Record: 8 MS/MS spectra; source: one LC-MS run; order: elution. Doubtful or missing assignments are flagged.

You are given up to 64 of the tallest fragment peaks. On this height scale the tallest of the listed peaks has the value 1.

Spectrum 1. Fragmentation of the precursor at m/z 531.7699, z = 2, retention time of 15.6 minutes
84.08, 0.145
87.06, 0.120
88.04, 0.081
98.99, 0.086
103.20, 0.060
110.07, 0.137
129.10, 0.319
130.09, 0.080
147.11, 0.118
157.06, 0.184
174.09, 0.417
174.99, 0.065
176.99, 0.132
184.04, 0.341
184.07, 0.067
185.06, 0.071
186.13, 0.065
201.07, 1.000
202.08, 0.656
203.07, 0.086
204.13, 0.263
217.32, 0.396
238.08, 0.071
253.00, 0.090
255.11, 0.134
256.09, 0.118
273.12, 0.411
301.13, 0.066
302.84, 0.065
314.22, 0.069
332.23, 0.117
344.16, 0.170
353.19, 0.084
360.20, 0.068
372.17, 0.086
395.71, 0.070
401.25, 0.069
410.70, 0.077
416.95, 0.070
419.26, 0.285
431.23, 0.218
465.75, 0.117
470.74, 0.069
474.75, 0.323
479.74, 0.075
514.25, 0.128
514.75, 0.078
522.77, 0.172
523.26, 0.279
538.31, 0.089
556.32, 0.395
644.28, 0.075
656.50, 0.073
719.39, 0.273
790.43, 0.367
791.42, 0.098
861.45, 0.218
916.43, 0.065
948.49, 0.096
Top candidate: NSAAYHSKGK
Match probability: 0.99
Runners-up: none in contention
Marked peaks:
| m/z | ion |
|---|---|
| 147.11 | y1 +K |
| 204.13 | y2 +G |
| 332.23 | y3 +K |
| 419.26 | y4 +S |
| 556.32 | y5 +H |
| 719.39 | y6 +Y |
| 360.20 | y6 2+ |
| 790.43 | y7 +A |
| 395.71 | y7 2+ |
| 861.45 | y8 +A |
| 431.23 | y8 2+ |
| 948.49 | y9 +S |
| 474.75 | y9 2+ |
| 202.08 | b2 +NS |
| 273.12 | b3 +A |
| 344.16 | b4 +A |
| 644.28 | b6 +YH |
| 916.43 | b9 +SKG |
| 129.10 | y1-H2O |
| 130.09 | y1-NH3 |
| 186.13 | y2-H2O |
| 401.25 | y4-H2O |
| 538.31 | y5-H2O |
| 465.75 | y9-H2O 2+ |
| 184.07 | b2-H2O |
| 185.06 | b2-NH3 |
| 255.11 | b3-H2O |
| 256.09 | b3-NH3 |
| 87.06 | a1 |
| 174.09 | a2 |
| 522.77 | precursor-H2O 2+ |
| 523.26 | precursor-NH3 2+ |
| 301.13 | int. YH |
| 353.19 | int. HSK |
| 372.17 | int. AYH |
| 84.08 | K-NH3 immonium |
| 110.07 | H immonium |

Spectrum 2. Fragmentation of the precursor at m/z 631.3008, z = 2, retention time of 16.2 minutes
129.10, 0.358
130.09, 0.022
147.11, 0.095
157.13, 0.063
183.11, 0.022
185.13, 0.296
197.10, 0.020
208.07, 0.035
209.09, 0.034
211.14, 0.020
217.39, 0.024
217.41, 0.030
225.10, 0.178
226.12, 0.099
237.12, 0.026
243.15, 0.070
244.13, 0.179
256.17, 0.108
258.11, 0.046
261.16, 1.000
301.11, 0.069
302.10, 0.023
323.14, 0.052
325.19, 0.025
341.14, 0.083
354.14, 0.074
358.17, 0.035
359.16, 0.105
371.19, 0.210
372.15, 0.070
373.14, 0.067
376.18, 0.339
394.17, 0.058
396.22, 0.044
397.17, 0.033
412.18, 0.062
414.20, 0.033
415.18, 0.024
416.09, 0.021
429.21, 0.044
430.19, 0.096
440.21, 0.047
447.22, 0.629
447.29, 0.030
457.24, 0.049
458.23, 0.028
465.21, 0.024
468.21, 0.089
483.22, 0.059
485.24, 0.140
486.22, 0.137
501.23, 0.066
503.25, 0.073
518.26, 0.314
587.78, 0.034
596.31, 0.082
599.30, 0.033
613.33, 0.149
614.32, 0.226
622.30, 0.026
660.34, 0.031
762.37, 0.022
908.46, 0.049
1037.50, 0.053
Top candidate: SHETFGNRADK
Match probability: 0.90
Runners-up: none in contention
Marked peaks:
| m/z | ion |
|---|---|
| 147.11 | y1 +K |
| 660.34 | y6 |
| 908.46 | y8 +TF |
| 1037.50 | y9 +E |
| 587.78 | y10 2+ +H |
| 225.10 | b2 +SH |
| 354.14 | b3 +E |
| 129.10 | y1-H2O |
| 130.09 | y1-NH3 |
| 244.13 | y2-H2O |
| 197.10 | a2 |

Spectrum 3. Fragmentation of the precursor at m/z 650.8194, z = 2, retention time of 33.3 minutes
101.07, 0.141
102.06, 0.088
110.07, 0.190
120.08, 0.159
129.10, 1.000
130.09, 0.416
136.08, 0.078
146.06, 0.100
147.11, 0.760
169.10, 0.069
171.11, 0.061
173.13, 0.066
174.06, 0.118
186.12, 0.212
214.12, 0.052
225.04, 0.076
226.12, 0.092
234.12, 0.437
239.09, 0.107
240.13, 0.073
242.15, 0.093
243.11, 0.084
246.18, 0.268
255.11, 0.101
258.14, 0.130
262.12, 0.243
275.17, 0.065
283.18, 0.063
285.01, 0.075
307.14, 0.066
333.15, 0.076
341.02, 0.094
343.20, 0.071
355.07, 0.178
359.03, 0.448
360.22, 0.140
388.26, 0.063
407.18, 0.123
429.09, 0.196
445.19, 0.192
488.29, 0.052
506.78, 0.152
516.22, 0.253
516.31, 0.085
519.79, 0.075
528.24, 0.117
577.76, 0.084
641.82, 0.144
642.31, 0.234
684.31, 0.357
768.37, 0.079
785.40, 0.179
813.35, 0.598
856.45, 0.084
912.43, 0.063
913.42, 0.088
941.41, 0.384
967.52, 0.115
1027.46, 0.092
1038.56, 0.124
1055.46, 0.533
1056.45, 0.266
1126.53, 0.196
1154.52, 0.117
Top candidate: [Acetyl]-MDRAPAEQNVK
Match probability: 0.99
Runners-up: none in contention
Marked peaks:
| m/z | ion |
|---|---|
| 147.11 | y1 +K |
| 246.18 | y2 +V |
| 360.22 | y3 +N |
| 488.29 | y4 +Q |
| 856.45 | y8 |
| 506.78 | y9 2+ +R |
| 174.06 | b1 +[Acetyl]-M |
| 445.19 | b3 +DR |
| 516.22 | b4 +A |
| 307.14 | b5 2+ +P |
| 684.31 | b6 +A |
| 813.35 | b7 +E |
| 407.18 | b7 2+ |
| 941.41 | b8 +Q |
| 1055.46 | b9 +N |
| 528.24 | b9 2+ |
| 1154.52 | b10 +V |
| 577.76 | b10 2+ |
| 129.10 | y1-H2O |
| 130.09 | y1-NH3 |
| 343.20 | y3-NH3 |
| 146.06 | a1 |
| 913.42 | a8 |
| 1027.46 | a9 |
| 1126.53 | a10 |
| 641.82 | precursor-H2O 2+ |
| 642.31 | precursor-NH3 2+ |
| 169.10 | int. AP |
| 186.12 | int. NV-CO |
| 214.12 | int. NV |
| 240.13 | int. APA |
| 243.11 | int. QN |
| 101.07 | Q immonium |
| 102.06 | E immonium |
Likely interfering peptide: NFASNHIQLQK (2+, m/z 650.34): b2 262.12, y2 275.17, b3 333.15, y3 388.26, y4 516.31, b8 912.43

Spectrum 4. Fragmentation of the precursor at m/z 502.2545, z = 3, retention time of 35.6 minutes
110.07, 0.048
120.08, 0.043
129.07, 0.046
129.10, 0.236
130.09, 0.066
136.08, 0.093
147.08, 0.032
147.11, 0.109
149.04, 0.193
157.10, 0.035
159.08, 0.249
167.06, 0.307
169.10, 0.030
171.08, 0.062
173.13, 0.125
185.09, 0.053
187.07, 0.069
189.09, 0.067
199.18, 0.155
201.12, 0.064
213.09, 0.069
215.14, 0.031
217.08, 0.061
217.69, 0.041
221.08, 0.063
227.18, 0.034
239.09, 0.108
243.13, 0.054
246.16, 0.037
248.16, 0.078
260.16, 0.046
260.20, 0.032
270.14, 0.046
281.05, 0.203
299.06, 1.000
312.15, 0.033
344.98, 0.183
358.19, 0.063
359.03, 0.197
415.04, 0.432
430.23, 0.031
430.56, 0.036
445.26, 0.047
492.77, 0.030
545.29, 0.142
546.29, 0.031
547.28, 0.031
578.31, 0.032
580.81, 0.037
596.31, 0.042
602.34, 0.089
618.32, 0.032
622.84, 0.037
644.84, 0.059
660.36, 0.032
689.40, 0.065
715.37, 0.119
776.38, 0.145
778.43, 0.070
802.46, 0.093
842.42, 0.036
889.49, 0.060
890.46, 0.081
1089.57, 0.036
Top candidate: DASAAPDVSLSKDTK
Match probability: 0.90
Runners-up: none in contention
Marked peaks:
| m/z | ion |
|---|---|
| 147.11 | y1 +K |
| 248.16 | y2 +T |
| 578.31 | y5 +SKD |
| 778.43 | y7 +SL |
| 1089.57 | y10 +PDV |
| 545.29 | y10 2+ |
| 580.81 | y11 2+ +A |
| 187.07 | b2 +DA |
| 129.10 | y1-H2O |
| 130.09 | y1-NH3 |
| 159.08 | a2 |

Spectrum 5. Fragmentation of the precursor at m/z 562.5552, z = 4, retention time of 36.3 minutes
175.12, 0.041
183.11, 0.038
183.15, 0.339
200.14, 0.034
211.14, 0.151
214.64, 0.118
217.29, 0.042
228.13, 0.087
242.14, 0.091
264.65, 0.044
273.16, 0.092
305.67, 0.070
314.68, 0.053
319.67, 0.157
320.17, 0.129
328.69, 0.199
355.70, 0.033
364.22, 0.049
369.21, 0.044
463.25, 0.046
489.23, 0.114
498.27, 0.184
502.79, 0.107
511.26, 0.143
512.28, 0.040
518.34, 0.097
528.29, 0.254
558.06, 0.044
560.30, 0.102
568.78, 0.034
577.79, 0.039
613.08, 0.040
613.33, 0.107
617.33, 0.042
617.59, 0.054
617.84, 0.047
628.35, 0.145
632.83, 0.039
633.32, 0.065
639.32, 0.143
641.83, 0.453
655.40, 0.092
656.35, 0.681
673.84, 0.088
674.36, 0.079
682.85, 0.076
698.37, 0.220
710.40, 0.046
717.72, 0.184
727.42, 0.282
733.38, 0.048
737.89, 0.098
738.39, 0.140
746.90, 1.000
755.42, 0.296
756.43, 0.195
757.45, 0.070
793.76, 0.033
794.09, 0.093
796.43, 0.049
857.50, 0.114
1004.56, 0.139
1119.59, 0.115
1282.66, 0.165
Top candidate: [Acetyl]-SKRNQVSYVRPAEPAFLSR
Match probability: 0.60
Runners-up: none in contention
Marked peaks:
| m/z | ion |
|---|---|
| 175.12 | y1 +R |
| 746.90 | y13 2+ |
| 498.27 | y13 3+ |
| 796.43 | y14 2+ +V |
| 528.29 | b4 |
| 264.65 | b4 2+ |
| 656.35 | b5 +Q |
| 755.42 | b6 +V |
| 737.89 | y13-H2O 2+ |
| 511.26 | b4-NH3 |
| 639.32 | b5-NH3 |
| 319.67 | b5-H2O 2+ |
| 320.17 | b5-NH3 2+ |
| 738.39 | b6-NH3 |
| 369.21 | b6-H2O 2+ |
| 628.35 | a5 |
| 727.42 | a6 |
| 558.06 | precursor-H2O 4+ |
| 200.14 | int. QV-CO |
| 228.13 | int. QV |

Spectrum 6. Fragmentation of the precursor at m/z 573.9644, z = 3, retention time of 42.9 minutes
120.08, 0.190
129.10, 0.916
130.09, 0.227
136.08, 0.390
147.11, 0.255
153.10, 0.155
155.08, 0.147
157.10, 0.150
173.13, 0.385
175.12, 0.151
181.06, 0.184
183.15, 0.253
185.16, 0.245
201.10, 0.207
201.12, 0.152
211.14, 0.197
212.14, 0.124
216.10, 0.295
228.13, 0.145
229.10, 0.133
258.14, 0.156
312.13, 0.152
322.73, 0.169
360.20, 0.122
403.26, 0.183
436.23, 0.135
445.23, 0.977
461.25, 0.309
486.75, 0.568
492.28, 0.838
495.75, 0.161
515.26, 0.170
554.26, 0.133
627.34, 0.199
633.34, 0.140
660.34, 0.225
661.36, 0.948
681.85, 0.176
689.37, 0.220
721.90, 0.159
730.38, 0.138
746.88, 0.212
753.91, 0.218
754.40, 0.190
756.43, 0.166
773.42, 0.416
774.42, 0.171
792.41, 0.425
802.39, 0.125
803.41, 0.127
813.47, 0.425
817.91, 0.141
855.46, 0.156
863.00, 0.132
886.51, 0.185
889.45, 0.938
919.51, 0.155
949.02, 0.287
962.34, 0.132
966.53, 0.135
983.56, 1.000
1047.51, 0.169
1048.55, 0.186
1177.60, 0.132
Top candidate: VQDTVEESSESILRK
Match probability: 0.90
Runners-up: none in contention
Marked peaks:
| m/z | ion |
|---|---|
| 147.11 | y1 +K |
| 919.51 | y8 |
| 1048.55 | y9 +E |
| 1177.60 | y10 +E |
| 689.37 | y12 2+ +TV |
| 746.88 | y13 2+ +D |
| 228.13 | b2 +VQ |
| 129.10 | y1-H2O |
| 130.09 | y1-NH3 |
| 802.39 | y14-NH3 2+ |
Likely interfering peptide: VGTPMSLTGQR (2+, m/z 573.80): b2 157.10, y1 175.12, b3 258.14, y3 360.20, y4 461.25, y6 661.36, y7 792.41, y8 889.45

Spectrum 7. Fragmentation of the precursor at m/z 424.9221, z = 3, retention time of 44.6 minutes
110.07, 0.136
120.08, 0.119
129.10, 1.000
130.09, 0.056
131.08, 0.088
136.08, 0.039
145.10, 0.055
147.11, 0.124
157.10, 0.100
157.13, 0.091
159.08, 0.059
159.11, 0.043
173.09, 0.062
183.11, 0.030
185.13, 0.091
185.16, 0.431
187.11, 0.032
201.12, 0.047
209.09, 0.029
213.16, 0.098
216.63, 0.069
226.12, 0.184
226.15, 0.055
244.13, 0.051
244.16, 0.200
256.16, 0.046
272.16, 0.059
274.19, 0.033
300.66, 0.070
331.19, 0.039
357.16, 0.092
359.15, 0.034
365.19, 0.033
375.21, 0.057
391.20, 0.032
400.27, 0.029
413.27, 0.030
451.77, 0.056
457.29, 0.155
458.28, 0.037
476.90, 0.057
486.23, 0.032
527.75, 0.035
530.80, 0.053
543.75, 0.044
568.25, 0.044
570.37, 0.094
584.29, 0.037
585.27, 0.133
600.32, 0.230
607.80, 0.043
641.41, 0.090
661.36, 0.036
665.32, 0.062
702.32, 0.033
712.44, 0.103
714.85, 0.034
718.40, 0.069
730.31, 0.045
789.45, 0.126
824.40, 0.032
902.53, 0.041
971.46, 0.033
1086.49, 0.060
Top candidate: VISALADLQSKK
Match probability: 0.90
Runners-up: none in contention
Marked peaks:
| m/z | ion |
|---|---|
| 147.11 | y1 +K |
| 718.40 | y6 |
| 789.45 | y7 +A |
| 902.53 | y8 +L |
| 451.77 | y8 2+ |
| 530.80 | y10 2+ +SA |
| 213.16 | b2 +VI |
| 129.10 | y1-H2O |
| 130.09 | y1-NH3 |
| 185.16 | a2 |

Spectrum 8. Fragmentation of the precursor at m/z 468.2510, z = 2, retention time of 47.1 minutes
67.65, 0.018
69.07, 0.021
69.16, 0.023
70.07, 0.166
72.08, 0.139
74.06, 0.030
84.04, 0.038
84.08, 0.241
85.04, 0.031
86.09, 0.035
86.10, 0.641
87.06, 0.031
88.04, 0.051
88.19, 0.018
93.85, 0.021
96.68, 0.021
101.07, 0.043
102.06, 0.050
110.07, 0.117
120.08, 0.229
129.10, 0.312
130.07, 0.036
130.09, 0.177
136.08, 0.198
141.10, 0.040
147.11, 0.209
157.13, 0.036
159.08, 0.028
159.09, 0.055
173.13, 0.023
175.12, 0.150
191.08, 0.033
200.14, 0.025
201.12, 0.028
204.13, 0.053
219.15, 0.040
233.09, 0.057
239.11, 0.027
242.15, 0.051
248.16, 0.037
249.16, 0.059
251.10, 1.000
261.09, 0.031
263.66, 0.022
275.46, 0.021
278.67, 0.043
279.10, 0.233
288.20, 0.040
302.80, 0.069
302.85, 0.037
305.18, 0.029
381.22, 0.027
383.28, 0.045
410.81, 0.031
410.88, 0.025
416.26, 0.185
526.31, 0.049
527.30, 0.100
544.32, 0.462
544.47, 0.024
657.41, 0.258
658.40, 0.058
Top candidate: DYIQQLR
Match probability: 0.98
Runners-up: none in contention
Marked peaks:
| m/z | ion |
|---|---|
| 175.12 | y1 +R |
| 288.20 | y2 +L |
| 416.26 | y3 +Q |
| 544.32 | y4 +Q |
| 657.41 | y5 +I |
| 279.10 | b2 +DY |
| 526.31 | y4-H2O |
| 527.30 | y4-NH3 |
| 261.09 | b2-H2O |
| 88.04 | a1 |
| 251.10 | a2 |
| 242.15 | int. IQ |
| 84.04 | Q-NH3 immonium |
| 86.10 | L/I immonium |
| 101.07 | Q immonium |
| 136.08 | Y immonium |

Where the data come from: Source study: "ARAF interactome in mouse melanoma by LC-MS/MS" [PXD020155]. The sample derives from Mus musculus. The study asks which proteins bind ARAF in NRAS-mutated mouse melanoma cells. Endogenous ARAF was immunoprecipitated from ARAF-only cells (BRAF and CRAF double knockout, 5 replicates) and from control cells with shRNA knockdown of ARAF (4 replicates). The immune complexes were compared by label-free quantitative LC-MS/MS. Conditions of this sample: strain: NRAS-mutated mouse melanoma cells; material: cultured melanoma cells; medium: HAM F-12 with 10% fetal bovine serum; extract: anti-ARAF immunoprecipitation, on-bead tryptic digest. Proteins were proteolysed with trypsin. The mass spectrometer used was Q Exactive HF-X, with HCD as the fragmentation method.